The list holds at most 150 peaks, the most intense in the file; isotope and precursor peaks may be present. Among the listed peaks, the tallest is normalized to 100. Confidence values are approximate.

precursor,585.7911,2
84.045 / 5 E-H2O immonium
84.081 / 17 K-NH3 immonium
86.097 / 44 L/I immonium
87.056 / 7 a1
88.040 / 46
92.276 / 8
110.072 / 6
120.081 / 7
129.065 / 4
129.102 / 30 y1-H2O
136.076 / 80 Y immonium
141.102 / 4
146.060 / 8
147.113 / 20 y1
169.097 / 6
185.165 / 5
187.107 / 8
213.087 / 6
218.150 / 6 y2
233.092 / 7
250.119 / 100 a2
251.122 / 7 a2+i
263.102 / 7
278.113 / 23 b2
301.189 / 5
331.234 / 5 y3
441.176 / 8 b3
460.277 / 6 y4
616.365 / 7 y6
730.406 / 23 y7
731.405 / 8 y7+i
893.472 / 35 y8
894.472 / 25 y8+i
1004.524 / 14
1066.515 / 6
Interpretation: NYYNGVEIAK
Confidence: 99%
Other candidates: none close
PTMs: none | Precursor error: -3.4 ppm | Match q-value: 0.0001 | Neutral mass: 1169.568 Da | Residues whose order the peaks leave open: N1-Y2, G5-V6

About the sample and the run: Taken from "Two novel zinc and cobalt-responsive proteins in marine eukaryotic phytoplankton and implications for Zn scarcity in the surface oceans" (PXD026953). Enzymatic digestion was performed using trypsin. MS/MS acquired on Q Exactive.